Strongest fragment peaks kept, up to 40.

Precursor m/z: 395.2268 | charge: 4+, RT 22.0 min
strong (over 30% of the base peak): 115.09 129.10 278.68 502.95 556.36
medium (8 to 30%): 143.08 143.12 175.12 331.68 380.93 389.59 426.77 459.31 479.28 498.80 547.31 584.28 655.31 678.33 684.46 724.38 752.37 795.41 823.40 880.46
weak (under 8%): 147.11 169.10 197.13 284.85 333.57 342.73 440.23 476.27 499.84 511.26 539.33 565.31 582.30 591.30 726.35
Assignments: 175.12 -> y1 | 459.31 -> y4 | 556.36 -> y5 | 278.68 -> y5++ | 684.46 -> y6 | 342.73 -> y6++ | 426.77 -> y8++ | 284.85 -> y8+++ | 498.80 -> y10++ | 479.28 -> y14+++ | 502.95 -> y15+++ | 143.08 -> b2 | 582.30 -> b6 | 726.35 -> b8 | 823.40 -> b9 | 539.33 -> y5-NH3 | 547.31 -> y11-H2O++ | 115.09 -> a2 | 795.41 -> a9 | 169.10 -> internal-PA | 440.23 -> internal-ARPD
Top hit: AAARPDSGPAKPAAK[Methyl]R (prob. 0.85)
Modified residues: methylation on K15 | Error: -1.1 ppm | Intensity explained: 59% | Bond coverage: 9 of 15 | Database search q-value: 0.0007 | Protein: RNA polymerase sigma factor RpoD (rpoD, A0AAQ1YY84) | Order not shown by the fragments: A3-D6, S7-G8, A13-K15

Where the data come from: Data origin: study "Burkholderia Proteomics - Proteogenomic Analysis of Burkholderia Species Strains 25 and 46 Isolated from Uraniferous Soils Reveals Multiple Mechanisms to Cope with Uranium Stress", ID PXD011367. The sample was obtained from Burkholderia sp. H5.7(2011). Protease: trypsin. Source instrument: Q Exactive.